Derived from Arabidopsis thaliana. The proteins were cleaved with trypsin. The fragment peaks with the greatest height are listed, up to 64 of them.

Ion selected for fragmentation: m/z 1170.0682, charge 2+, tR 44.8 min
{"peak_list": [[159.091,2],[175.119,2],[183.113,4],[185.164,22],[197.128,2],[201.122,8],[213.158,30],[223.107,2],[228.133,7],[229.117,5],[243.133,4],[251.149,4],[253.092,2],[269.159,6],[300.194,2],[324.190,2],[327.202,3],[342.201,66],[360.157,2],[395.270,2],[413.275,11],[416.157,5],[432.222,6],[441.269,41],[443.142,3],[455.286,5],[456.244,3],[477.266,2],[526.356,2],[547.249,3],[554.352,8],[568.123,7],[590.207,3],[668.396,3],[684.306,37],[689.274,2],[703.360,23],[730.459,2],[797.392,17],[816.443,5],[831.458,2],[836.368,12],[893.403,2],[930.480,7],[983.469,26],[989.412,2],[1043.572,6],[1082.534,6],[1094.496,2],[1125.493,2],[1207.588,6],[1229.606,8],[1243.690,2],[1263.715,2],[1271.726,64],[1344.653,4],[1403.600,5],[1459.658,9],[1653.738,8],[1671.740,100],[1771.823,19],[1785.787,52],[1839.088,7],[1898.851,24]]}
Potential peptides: {"VIEVINPDDDFVWIHDYHL": "99%"}
Monoisotopic mass: 2338.1270 Da
Precursor mass error: -2.2 ppm
Intensity explained: 75%
Protein match: Probable alpha,alpha-trehalose-phosphate synthase [UDP-forming] 7 (TPS7, Q9LMI0)
Position in protein: 189-207
Precursor neutral mass: 2338.122 Da
Peptide ends: one end was not made by the enzyme
Order taken from the database: V1-I2, P7-D8, H18-L19
Assigned peaks:
- imm. W, 159.091
- a2, 185.164
- internal EV-CO, 201.122
- b2, 213.158
- internal IN, 228.133
- internal EV, 229.117
- internal IE, 243.133
- y2-H2O, 251.149
- internal HD, 253.092
- y2, 269.159
- b3-H2O, 324.190
- internal VIN, 327.202
- b3, 342.201
- a4, 413.275
- internal HDY, 416.157
- y3, 432.222
- b4, 441.269
- internal PDDD, 443.142
- internal IEVI, 455.286
- internal EVIN, 456.244
- a5, 526.356
- y4, 547.249
- b5, 554.352
- internal PDDDF, 590.207
- b6, 668.396
- y5, 684.306
- internal PDDDFV, 689.274
- y6, 797.392
- y13++, 836.368
- y14++, 893.403
- y7, 983.469
- y8, 1082.534
- y9, 1229.606
- y11, 1459.658
- y13-H2O, 1653.738
- y13, 1671.740
- y14, 1785.787
- y15, 1898.851